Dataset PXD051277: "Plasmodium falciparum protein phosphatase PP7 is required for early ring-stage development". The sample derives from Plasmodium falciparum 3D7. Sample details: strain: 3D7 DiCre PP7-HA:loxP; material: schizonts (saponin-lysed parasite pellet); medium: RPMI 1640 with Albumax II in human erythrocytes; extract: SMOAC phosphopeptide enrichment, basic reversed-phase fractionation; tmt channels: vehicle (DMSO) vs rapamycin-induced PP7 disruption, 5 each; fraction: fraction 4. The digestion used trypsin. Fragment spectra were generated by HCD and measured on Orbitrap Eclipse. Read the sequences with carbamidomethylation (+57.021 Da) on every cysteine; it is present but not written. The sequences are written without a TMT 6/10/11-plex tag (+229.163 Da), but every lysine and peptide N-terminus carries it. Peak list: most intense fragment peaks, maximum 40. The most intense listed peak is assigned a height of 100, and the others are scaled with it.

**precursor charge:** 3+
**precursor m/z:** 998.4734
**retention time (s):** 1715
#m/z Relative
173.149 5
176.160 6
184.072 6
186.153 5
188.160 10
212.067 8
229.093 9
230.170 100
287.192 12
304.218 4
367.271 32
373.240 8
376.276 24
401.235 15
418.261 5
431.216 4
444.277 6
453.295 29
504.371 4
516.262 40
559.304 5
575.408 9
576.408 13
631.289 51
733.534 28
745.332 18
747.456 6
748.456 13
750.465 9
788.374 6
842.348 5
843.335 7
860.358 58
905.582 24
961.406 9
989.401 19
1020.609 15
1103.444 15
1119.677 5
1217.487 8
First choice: GNDDNDENNNNSNNNVDGDKK
ID confidence: 99%
Chemical formula: C109[13C]12H192N35[15N]3O50 | Precursor error: +0.7 ppm | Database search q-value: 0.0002 | Protein: SNF2 helicase, putative (PF3D7_0624600, C6KT82) | Precursor neutral mass: 2992.398 Da
Peak identities: 229.093 -> int NN, 230.170 -> tag ion, 287.192 -> b_1, 367.271 -> y_2++, 373.240 -> a_2, 376.276 -> y_1, 401.235 -> b_2, 453.295 -> y_4++, 516.262 -> b_3, 631.289 -> b_4, 733.534 -> y_2, 745.332 -> b_5, 842.348 -> b_6-H2O, 843.335 -> b_6-NH3, 860.358 -> b_6, 905.582 -> y_4, 961.406 -> a_7, 989.401 -> b_7, 1020.609 -> y_5, 1103.444 -> b_8, 1119.677 -> y_6, 1217.487 -> b_9